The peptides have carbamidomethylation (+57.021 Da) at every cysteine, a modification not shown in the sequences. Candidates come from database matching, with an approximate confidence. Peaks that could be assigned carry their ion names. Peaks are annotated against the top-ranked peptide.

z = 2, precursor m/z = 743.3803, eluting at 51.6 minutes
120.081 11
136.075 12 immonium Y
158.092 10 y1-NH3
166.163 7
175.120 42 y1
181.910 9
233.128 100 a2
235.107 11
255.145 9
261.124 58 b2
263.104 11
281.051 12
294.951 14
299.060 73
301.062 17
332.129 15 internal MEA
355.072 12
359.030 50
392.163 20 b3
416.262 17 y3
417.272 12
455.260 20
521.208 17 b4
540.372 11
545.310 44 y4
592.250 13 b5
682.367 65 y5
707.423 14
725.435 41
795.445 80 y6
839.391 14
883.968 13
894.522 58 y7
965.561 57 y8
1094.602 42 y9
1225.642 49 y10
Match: PYMEAVIHEIQR, 0.99
Mods: none; Chemical formula: C66H104N18O19S; Theoretical neutral mass: 1484.7446 Da; Error: +1.0 ppm; Intensity explained: 66%; Measured neutral mass: 1484.746 Da; Order taken from the database: P1-Y2, I10-Q11

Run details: Source species: Homo sapiens. Which fragmentation method? HCD.